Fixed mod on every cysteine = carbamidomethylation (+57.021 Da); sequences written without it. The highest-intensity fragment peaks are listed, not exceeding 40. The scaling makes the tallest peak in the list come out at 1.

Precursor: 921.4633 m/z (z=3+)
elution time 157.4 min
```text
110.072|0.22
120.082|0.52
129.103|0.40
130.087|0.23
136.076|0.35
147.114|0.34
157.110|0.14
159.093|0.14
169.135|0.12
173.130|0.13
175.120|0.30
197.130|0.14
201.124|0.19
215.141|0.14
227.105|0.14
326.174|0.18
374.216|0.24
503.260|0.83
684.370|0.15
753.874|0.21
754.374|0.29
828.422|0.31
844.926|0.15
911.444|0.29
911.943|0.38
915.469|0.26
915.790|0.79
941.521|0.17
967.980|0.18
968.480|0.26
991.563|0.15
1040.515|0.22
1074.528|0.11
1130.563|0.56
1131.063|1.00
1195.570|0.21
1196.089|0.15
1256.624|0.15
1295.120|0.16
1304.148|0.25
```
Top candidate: RTLSPEFNERFEWELPLDEAQR
Estimated confidence: probable
Other possibilities: n/a
Backbone bonds with an ion: 8 of 21; Taxon: Homo sapiens; Stretches of unproven order: R1-E6, F7-E9, R10-E12, W13-E14, P16-D18, A20-Q21
Fragment annotation: 120.08 (F immonium), 157.11 (y1-H2O), 159.09 (W immonium), 173.13 (internal-LS-CO), 175.12 (y1), 197.13 (internal-TL-H2O), 201.12 (internal-LS), 215.14 (internal-TL), 227.11 (internal-PE), 326.17 (internal-PLD), 374.22 (y3), 503.26 (y4), 684.37 (b6), 753.87 (b12(2+)), 754.37 (b12(2+) M+1), 828.42 (y7), 844.93 (y13(2+)), 911.44 (b14(2+)), 911.94 (b14(2+) M+1), 915.47 (p-H2O(3+)), 915.79 (p-NH3(3+)), 941.52 (y8), 967.98 (b15(2+)), 968.48 (b15(2+) M+1), 1074.53 (b9), 1130.56 (b18(2+)), 1131.06 (b18(2+) M+1), 1256.62 (y10), 1295.12 (y21-NH3(2+))

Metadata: The sample was prepared from Homo sapiens. Experimental condition: method: Q Exactive, LC-MS/MS. Digested with trypsin. Tandem mass spectra were obtained by HCD.